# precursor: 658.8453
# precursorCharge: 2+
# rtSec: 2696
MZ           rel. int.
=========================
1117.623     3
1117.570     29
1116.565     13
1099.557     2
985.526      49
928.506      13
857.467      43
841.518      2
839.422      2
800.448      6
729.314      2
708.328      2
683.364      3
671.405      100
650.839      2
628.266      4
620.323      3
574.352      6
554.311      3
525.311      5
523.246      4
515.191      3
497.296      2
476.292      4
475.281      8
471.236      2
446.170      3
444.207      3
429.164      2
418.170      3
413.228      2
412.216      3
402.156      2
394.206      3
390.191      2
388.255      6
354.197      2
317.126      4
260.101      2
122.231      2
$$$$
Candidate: SIMGAGEPVSQLK
Probability: 0.99
Mods: none
Theoretical neutral mass: 1315.6806 Da
Precursor error: -3.4 ppm
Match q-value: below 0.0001
Source protein: Zona pellucida sperm-binding protein 3 (zp3d.2, A0A8C9Y464)
Position in protein: 122-134
Measured neutral mass: 1315.676 Da
Labelled peaks:
317.126,int. MGAG
388.255,y3
412.216,int. PVSQ
475.281,y4
574.352,y5
628.266,b7-H2O
671.405,y6
800.448,y7
857.467,y8
928.506,y9
985.526,y10
1116.565,y11

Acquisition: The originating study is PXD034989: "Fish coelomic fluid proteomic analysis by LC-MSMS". Proteins were digested with trypsin. Acquisition was done on timsTOF Pro.